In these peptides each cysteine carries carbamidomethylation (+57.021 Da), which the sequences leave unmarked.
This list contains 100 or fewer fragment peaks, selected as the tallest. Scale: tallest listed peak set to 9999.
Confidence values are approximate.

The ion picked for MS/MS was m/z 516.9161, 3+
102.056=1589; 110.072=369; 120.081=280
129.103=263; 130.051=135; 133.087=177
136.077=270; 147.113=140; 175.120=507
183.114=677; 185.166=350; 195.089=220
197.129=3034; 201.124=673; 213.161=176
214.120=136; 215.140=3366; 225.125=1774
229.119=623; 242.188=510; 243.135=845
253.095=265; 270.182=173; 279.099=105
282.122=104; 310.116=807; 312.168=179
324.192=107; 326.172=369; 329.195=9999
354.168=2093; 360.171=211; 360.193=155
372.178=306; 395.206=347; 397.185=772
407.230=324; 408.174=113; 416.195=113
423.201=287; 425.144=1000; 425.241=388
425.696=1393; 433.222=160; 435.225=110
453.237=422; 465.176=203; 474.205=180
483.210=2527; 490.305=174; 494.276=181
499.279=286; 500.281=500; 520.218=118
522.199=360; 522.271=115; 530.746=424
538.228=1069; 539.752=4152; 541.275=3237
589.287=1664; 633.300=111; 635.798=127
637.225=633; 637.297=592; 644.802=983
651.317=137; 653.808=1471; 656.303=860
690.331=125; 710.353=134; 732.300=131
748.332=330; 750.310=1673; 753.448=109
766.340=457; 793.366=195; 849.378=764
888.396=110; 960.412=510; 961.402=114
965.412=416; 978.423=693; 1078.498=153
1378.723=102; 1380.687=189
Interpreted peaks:
102.056	a1
110.072	H immonium
175.120	y1
185.166	VL-CO internal
195.089	GH internal
201.124	EV-CO internal
213.161	VL internal
215.140	a2
225.125	b2-H2O
229.119	EV internal
243.135	b2
253.095	HD internal
310.116	DGH internal
312.168	y3-NH3
329.195	y3
354.168	b3-H2O
372.178	b3
397.185	y7++
423.201	LDGH internal
425.144	DGHD internal
425.696	y8++
453.237	b4-H2O
465.176	HDPD internal
474.205	y9-H2O++
483.210	y9++
530.746	y10-H2O++
539.752	y10++
541.275	y5
589.287	y11++
644.802	y12-H2O++
653.808	y12++
656.303	y6
710.353	y13++
793.366	y7
965.412	y9
1078.498	y10
Candidate: ELEVLDGHDPDPGR [99%]
Mods: none

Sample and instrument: Taxon: Homo sapiens. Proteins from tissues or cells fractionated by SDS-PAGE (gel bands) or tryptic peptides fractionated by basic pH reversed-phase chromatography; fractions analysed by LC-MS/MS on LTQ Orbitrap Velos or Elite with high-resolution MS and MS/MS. Recorded for this sample: clinical group: histologically normal; time: adult; material: liver; extract: basic reversed-phase peptide fractionation; method: basic reversed-phase fractionation, LTQ Orbitrap Velos; fraction: 02. MS/MS fragmentation: HCD.